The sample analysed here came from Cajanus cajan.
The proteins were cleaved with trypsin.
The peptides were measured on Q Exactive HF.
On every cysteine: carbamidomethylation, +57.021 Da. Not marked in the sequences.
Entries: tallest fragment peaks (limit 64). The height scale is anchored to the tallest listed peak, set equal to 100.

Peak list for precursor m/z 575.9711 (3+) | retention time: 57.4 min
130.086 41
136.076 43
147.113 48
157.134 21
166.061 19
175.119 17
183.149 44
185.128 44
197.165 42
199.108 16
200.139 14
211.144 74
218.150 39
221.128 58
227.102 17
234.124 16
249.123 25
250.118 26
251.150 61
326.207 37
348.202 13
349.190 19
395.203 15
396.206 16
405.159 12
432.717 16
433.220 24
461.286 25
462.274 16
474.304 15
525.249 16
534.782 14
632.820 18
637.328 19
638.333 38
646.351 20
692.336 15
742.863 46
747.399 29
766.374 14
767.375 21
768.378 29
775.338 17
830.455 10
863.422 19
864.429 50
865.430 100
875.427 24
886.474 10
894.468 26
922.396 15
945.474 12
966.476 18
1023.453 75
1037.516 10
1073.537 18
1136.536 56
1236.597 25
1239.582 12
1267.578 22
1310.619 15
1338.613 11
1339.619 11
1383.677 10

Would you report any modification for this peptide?
No, nothing to report.

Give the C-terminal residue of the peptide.
K (lysine).

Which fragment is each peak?
y1 147.113
y2 218.150
y3 349.190
y4 462.274
y7 830.455
y8 945.474
y9 1073.537
y10 1236.597
y11 1383.677
y11 2+ 692.336
y12 2+ 742.863
b10 2+ 632.820
y1-NH3 130.086
y2-H2O 200.139
b3-NH3 326.207
immonium Y 136.076

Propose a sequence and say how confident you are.
KITFYQDRPDIMAK [very high, 99%]
Probably co-isolated: LATPELEYGR/2 at m/z 574.80, with y1 175.119, b2 185.128, y3 395.203, y5 637.328, y6 766.374, y7 863.422